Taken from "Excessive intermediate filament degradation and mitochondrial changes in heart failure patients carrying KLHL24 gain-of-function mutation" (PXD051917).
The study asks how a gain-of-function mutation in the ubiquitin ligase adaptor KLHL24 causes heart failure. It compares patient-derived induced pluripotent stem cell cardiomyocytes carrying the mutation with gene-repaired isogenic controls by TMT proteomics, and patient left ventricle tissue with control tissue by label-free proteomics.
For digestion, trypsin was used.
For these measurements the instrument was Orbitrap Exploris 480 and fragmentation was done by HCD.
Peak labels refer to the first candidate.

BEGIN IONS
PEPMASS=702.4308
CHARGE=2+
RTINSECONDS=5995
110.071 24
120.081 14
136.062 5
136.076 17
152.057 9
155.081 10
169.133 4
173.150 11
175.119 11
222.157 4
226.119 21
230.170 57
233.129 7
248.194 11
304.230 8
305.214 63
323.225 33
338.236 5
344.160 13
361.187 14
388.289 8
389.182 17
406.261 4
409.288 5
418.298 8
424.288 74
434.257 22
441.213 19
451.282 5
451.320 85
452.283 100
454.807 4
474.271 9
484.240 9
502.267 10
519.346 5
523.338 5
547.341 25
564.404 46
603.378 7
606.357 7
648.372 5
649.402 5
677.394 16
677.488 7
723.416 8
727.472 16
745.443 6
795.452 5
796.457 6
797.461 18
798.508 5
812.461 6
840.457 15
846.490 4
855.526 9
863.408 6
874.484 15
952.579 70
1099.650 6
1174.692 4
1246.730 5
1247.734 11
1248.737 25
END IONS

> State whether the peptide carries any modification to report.
Yes: a TMTpro tag on the N-terminus and a TMTpro tag on K7.

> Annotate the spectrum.
y1 +K(tmtpro) 451.320 | y2 +L 564.404 | y3 +Y 727.472 | y4 +A 798.508 | y5 +G 855.526 | y6 +P 952.579 | b1 +(tmtpro)-F 452.283 | b3 +PG 606.357 | b4 +A 677.394 | b5 +Y 840.457 | a1 424.288 | a4 649.402 | a5 812.461 | int PG 155.081 | int PGA 226.119 | int PGAY 389.182 | int PGAYL 502.267 | F immonium 120.081 | Y immonium 136.076 | cleaved tag 305.214

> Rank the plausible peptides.
1. (tmtpro)-FPGAYLK(tmtpro) (confidence 0.99)

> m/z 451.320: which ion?
The ion at m/z 451.320 is y1, corresponding to the last residue (K), charge 1+.

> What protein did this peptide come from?
Isoleucine--tRNA ligase, cytoplasmic (IARS1, P41252), residues 279 to 285.

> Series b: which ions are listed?
b1, b3, b4 and b5.